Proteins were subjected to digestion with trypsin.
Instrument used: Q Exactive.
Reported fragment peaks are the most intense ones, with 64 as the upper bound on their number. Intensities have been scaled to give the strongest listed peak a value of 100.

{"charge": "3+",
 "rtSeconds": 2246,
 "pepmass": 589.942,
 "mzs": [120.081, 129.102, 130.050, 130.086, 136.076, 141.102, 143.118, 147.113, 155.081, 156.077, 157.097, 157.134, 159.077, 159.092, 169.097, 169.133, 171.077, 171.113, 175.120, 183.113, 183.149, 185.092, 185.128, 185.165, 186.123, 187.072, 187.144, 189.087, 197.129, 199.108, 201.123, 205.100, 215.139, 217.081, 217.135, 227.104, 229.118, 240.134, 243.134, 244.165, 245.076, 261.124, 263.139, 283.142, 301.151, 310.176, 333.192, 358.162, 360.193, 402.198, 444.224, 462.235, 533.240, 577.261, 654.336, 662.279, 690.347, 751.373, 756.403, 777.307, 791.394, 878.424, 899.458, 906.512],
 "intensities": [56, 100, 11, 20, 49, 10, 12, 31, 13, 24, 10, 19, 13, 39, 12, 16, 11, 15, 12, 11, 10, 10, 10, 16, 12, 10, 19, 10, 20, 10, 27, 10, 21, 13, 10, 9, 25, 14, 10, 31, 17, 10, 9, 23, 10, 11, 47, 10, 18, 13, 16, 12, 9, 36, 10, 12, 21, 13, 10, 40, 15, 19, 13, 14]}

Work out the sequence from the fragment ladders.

The precursor sits at m/z 589.942 with charge 3+, so the neutral mass is 1766.804 Da.

y ladder from the C-terminus, baseline water + proton = 19.018:
y1 147.113: +128.095 = K
y2 333.192: +186.079 = W
y3 462.235: +129.043 = E
y4 577.261: +115.026 = D
y5 690.347: +113.086 = L/I
y6 791.394: +101.047 = T
y7 878.424: +87.030 = S
MH+ minus the last y ion: 889.39 = an unresolved gap

Stepping through the b ions from the N-terminus, beginning from a proton (1.007):
b ion 301.151: +300.144 = an unresolved gap
b ion 402.198: +101.047 = T
b ion 533.240: +131.042 = M
b ion 662.279: +129.039 = E
b ion 777.307: +115.028 = D

b 777.307 plus y 878.424 differs from the neutral mass plus two protons by 113.09 = L/I

Combined: <300.144>TMEDLSTLDEWK. These steps give only the mass of each gap. Read L as L or I.

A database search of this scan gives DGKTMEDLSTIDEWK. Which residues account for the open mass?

DGK accounts for the 300.144 gap (calc. 300.143).
The whole peptide comes to 1766.803 Da, against 1766.804 measured.

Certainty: secure, 99%
Matched peaks: 129.102 = y1-H2O; 130.086 = y1-NH3; 147.113 = y1; 159.092 = imm. W; 283.142 = b3-H2O; 301.151 = b3; 333.192 = y2; 358.162 = internal EDL; 402.198 = b4; 444.224 = y3-H2O; 462.235 = y3; 533.240 = b5; 577.261 = y4; 662.279 = b6; 690.347 = y5; 777.307 = b7; 791.394 = y6; 878.424 = y7